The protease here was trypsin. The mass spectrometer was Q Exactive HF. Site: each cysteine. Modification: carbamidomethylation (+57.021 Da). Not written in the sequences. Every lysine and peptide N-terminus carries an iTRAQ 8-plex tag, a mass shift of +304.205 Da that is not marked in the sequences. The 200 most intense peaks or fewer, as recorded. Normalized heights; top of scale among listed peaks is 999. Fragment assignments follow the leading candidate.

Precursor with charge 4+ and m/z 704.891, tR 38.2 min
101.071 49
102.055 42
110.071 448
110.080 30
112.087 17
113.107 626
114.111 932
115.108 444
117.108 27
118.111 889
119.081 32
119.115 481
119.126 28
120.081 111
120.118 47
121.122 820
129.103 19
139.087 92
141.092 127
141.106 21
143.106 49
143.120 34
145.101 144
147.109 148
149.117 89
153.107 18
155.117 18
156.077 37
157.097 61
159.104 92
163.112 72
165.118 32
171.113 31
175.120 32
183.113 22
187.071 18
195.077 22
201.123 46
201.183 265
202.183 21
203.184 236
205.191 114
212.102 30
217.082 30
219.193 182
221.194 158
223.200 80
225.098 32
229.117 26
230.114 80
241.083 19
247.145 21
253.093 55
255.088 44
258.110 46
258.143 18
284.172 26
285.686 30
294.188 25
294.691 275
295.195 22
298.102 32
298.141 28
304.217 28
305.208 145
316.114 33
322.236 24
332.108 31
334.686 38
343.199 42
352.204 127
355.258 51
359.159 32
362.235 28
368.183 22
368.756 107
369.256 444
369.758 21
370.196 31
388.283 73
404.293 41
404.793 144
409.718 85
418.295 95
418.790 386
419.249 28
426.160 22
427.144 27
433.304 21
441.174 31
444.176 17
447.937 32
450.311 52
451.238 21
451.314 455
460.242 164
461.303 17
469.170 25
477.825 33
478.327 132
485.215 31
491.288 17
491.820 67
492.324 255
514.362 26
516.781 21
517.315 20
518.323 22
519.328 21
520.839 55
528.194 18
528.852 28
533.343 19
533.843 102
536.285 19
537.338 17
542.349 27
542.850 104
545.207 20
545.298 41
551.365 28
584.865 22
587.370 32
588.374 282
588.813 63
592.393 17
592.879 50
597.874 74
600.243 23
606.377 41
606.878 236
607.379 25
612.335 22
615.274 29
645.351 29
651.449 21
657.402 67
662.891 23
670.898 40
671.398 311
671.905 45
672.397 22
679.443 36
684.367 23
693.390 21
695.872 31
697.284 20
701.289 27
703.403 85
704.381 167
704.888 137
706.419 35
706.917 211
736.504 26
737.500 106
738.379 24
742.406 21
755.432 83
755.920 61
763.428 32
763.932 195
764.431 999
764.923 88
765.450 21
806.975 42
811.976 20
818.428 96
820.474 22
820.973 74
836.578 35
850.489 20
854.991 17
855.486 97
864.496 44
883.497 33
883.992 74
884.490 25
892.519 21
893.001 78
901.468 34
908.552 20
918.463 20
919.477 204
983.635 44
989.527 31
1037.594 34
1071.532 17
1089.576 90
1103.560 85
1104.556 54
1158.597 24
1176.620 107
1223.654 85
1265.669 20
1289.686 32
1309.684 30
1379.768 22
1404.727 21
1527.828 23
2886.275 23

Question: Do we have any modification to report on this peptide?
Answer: No, none.

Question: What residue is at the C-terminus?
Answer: Lysine [K].

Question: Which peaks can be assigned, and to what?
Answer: 764.431: b8^2, 114.111: reporter ion, 118.111: reporter ion, 121.122: reporter ion, 113.107: reporter ion, 119.115: reporter ion, 451.314: y1, 110.071: immonium H, 115.108: reporter ion, 369.256: b1^2, 418.790: b2^2, 671.398: b6^2, 588.374: y2, 294.691: y2^2, 492.324: b3^2, 606.878: b5^2, 706.917: b7^2, 919.477: y5, 460.242: y5^2, 305.208: whole tag, 704.888: precursor^4, 352.204: y3^2, 1176.620: y8, 737.500: b1, 542.850: b4^2, 533.843: b4-18^2, 855.486: b10-18^2, 818.428: y4, 1089.576: y7, 409.718: y4^2, 755.432: b8-18^2, 230.114: TQ internal, 893.001: b11^2, 883.992: b11-18^2, 597.874: b5-18^2, 820.973: b9^2, 588.813: y8^2, 755.920: b8-17^2, 253.093: DH internal, 101.071: immonium Q, 120.118: reporter ion, 201.123: LS internal, 671.905: b6^2 iso1, 983.635: b3, 864.496: b10^2, 102.055: immonium E, 343.199: y3-18^2, 545.298: y7^2, 836.578: b2, 901.468: y5-18, 316.114: EAD internal, 225.098: DH-28 internal, 298.102: EAD-18 internal, 1289.686: y9, 332.108: TDD internal, 171.113: GI internal, 212.102: TQ-18 internal, 217.082: TD internal, 645.351: y9^2, 117.108: reporter ion, 229.117: DL internal, 607.379: b5^2 iso1, 884.490: b11-18^2 iso1, 738.379: y11^2, 1158.597: y8-18, 662.891: b6-17^2, 183.113: LS-18 internal, 295.195: y2^2 iso1, 451.238: y5-18^2, 433.304: y1-18, 516.781: y6^2, 1404.727: y10, 369.758: b1^2 iso1, 811.976: b9-18^2, 536.285: y7-18^2, 187.071: AD internal, 258.143: LSG internal

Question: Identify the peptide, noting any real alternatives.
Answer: KVFTQEADLSGITDDHK - near certain